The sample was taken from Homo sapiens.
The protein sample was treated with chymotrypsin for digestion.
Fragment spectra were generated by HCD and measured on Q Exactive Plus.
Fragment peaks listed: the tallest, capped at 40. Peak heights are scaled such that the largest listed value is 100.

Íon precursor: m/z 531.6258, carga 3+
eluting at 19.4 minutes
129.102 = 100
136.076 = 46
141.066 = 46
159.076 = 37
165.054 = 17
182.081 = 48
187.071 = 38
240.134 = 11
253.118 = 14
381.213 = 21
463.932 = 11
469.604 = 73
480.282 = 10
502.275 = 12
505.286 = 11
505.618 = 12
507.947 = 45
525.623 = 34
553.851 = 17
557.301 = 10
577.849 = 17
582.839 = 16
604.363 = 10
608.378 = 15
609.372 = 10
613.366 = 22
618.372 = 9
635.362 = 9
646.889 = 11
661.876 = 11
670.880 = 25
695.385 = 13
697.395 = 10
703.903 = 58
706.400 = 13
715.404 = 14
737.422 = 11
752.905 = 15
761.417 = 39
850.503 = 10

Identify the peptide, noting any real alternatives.
ADGNEKKLEKVKAY (confidence 0.99)

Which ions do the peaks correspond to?
136.076 -> immonium Y, 159.076 -> a2, 182.081 -> y1, 187.071 -> b2, 253.118 -> y2, 381.213 -> y3, 469.604 -> y12 3+, 480.282 -> y4, 507.947 -> y13 3+, 525.623 -> precursor-H2O 3+, 553.851 -> y9 2+, 557.301 -> b10 2+, 608.378 -> y5, 609.372 -> y10-H2O 2+, 618.372 -> y10 2+, 661.876 -> b12-H2O 2+, 670.880 -> b12 2+, 695.385 -> y12-NH3 2+, 697.395 -> b13-H2O 2+, 703.903 -> y12 2+, 706.400 -> b13 2+, 737.422 -> y6, 752.905 -> y13-NH3 2+, 761.417 -> y13 2+, 850.503 -> y7